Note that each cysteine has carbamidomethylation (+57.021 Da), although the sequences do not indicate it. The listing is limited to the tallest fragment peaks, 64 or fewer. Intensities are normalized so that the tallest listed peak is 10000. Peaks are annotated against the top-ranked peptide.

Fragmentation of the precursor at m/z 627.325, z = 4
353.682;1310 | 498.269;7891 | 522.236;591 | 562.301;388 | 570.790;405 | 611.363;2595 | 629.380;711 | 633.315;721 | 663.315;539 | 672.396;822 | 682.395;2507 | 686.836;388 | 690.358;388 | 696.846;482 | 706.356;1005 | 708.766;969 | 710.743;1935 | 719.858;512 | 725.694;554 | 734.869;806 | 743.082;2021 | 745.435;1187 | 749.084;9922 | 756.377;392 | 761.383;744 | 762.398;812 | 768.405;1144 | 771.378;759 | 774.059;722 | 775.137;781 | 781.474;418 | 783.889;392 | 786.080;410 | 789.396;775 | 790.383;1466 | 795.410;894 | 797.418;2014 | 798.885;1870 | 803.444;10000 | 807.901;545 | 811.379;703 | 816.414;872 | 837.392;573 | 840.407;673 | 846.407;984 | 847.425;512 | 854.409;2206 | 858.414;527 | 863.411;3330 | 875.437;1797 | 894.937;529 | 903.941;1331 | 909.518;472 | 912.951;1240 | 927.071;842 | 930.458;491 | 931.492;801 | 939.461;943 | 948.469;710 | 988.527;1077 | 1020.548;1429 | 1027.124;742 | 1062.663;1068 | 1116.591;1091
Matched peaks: 498.269 [y4], 611.363 [y5 +L], 682.395 [y6 +A], 781.474 [y7 +V], 909.518 [y8 +Q], 816.414 [y14^2+], 633.315 [b5], 875.437 [b7 +LE], 988.527 [b8 +L], 1116.591 [b9 +Q], 863.411 [b14^2+], 912.951 [b15^2+ +V], 948.469 [b16^2+ +A], 686.836 [y12-H2O^2+], 807.901 [y14-NH3^2+], 858.414 [b7-NH3], 790.383 [b13-H2O^2+], 854.409 [b14-H2O^2+], 903.941 [b15-H2O^2+], 939.461 [b16-H2O^2+], 562.301 [int. YRLE]
Peptide call: NAQYRLELQQSLEQVALPEPR with an aluminium ion in place of three protons (+23.958 Da); the site is not settled
Confidence: 40%
Alternative assignments: other - 60%
Precursor neutral mass: 2505.271 Da

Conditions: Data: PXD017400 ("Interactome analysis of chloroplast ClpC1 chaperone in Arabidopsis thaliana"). The sample comes from Arabidopsis thaliana. Sample conditions: material: rosette leaf, StrepTactin affinity eluate. Proteolysis: trypsin. The spectra were recorded on Q Exactive.